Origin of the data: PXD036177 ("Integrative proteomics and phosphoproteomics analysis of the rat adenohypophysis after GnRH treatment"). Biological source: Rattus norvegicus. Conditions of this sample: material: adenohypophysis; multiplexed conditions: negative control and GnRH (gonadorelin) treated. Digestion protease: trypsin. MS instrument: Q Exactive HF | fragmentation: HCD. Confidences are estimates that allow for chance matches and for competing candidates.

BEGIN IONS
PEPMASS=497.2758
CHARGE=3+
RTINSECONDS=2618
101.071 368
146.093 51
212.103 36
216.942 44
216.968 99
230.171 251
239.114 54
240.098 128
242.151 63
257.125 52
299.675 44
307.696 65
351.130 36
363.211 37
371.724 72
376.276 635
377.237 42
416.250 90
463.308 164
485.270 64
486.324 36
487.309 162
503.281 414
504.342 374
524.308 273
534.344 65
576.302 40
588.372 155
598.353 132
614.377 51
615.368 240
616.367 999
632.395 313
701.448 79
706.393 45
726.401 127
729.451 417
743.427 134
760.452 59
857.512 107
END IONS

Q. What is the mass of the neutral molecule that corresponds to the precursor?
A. Evaluating 3 × (m/z − 1.00728) gives 1488.806 Da.

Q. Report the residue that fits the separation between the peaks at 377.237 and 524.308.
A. A difference of 147.071 is observed; it matches phenylalanine (F), residue mass 147.068.

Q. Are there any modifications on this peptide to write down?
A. Yes. On the peptide: a TMT 6/10/11-plex tag on the N-terminus and a TMT 6/10/11-plex tag on K9.

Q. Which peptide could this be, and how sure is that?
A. {"[+229.1629]-FFPYGDASK[+229.1629]": "firm"}

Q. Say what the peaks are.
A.
tag ion	230.171
y1	376.276
b1	377.237
y2	463.308
b2	524.308
y3	534.344
y5	706.393

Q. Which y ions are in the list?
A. y1, y2, y3 and y5.

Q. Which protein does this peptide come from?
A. Neuron-specific calcium-binding protein hippocalcin (Hpca, P84076), residues 55 to 63; it is shared, with other genes numbering 6.